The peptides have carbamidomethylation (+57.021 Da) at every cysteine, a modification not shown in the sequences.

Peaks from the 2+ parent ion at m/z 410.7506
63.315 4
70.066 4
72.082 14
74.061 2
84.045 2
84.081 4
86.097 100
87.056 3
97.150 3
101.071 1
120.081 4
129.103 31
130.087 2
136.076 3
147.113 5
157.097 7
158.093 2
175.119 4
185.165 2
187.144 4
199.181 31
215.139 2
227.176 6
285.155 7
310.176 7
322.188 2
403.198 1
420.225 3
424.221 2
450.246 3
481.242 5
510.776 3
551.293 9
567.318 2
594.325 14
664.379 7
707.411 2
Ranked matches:
#1 LILGNYK	99%
Modifications: none
Formula: C39H65N9O10
Calculated mass: 819.4854 Da
Precursor mass error: +1.5 ppm
Explained intensity: 73%
Cleavages seen: 6 of 6
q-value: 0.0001
Precursor neutral mass: 819.487 Da
Stretches of unproven order: none
Identified fragments: 84.081 (Imm-K-NH3) | 86.097 (Imm-L/I) | 87.056 (Imm-N) | 129.103 (y1-H2O) | 130.087 (y1-NH3) | 136.076 (Imm-Y) | 147.113 (y1) | 199.181 (a2) | 227.176 (b2) | 285.155 (int LGN) | 310.176 (y2) | 424.221 (y3) | 481.242 (y4) | 594.325 (y5) | 707.411 (y6)

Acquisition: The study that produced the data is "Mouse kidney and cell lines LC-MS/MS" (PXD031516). Organism(s): Mus musculus. Sample conditions: genotype: wild type. Protease used: trypsin. Fragmentation type: HCD.